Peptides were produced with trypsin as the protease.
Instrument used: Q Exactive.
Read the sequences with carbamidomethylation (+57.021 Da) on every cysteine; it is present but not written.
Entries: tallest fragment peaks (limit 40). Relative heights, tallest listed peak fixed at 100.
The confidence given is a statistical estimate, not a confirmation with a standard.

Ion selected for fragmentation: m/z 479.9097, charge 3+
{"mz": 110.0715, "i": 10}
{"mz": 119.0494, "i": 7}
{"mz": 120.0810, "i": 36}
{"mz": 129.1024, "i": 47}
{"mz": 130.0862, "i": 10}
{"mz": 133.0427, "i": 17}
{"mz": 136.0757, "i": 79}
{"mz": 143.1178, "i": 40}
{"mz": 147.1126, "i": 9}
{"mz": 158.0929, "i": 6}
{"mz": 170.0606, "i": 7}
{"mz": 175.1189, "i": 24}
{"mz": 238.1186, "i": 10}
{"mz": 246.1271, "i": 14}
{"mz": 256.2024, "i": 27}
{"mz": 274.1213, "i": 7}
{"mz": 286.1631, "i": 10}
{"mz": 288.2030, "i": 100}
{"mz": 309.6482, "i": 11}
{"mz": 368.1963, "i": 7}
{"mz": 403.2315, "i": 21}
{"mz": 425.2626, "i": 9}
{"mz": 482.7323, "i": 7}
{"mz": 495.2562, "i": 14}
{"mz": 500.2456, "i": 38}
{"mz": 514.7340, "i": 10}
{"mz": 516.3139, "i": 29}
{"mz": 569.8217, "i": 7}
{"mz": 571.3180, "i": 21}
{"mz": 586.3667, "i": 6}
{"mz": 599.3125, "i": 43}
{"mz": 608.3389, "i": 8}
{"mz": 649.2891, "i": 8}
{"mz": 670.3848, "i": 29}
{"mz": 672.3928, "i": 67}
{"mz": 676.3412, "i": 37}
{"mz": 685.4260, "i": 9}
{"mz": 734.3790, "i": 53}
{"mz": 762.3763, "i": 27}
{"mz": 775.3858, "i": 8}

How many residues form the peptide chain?
Its length is 11 residues.

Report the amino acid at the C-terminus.
Residue: arginine (R).

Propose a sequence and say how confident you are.
LDRDVYCLDLR
Assignment confidence: confident
Other possibilities: n/a

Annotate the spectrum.
m/z 133.0427: immonium C(cam)
m/z 136.0757: immonium Y
m/z 158.0929: y1-NH3
m/z 175.1189: y1
m/z 246.1271: CL-CO internal
m/z 274.1213: CL internal
m/z 288.2030: y2
m/z 368.1963: b3-NH3
m/z 403.2315: y3
m/z 500.2456: b4
m/z 516.3139: y4
m/z 571.3180: a5
m/z 599.3125: b5
m/z 676.3412: y5
m/z 734.3790: a6
m/z 762.3763: b6

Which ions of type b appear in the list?
b4, b5 and b6.

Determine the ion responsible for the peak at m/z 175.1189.
m/z 175.1189 is y1: the last residue (R), charge 1+.